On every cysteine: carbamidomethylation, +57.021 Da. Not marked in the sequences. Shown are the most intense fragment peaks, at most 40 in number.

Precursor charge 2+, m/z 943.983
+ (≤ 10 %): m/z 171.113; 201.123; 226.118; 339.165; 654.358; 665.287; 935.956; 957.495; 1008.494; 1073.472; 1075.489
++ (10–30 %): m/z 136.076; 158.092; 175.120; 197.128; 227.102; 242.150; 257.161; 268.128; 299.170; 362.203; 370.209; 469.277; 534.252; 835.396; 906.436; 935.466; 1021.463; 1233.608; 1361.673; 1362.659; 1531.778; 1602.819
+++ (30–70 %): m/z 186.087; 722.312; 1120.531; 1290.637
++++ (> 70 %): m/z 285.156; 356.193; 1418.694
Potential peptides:
  NAVAIGAGIVDALGMGDNTK [99%]
Modifications: none; Formula: C79H135N23O28S; Matched intensity: 84%; Organism: Nematostella vectensis
Peak annotations:
a2: 158.092
internal-AV: 171.113
b2: 186.087
internal-AVA: 242.150
a3: 257.161
b3-NH3: 268.128
b3: 285.156
internal-IGAG: 299.170
b4-NH3: 339.165
b4: 356.193
y3: 362.203
b5: 469.277
y5: 534.252
b8: 654.358
y6: 665.287
y7: 722.312
y8: 835.396
y9: 906.436
prec-NH3^2: 935.466
y10: 1021.463
y11: 1120.531
y12: 1233.608
y13: 1290.637
y14: 1361.673
y15: 1418.694
y16: 1531.778
y17: 1602.819

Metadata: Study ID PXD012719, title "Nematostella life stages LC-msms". The sample under study is from Nematostella vectensis. Proteolysis: trypsin. Fragmentation by HCD; spectra measured on Q Exactive.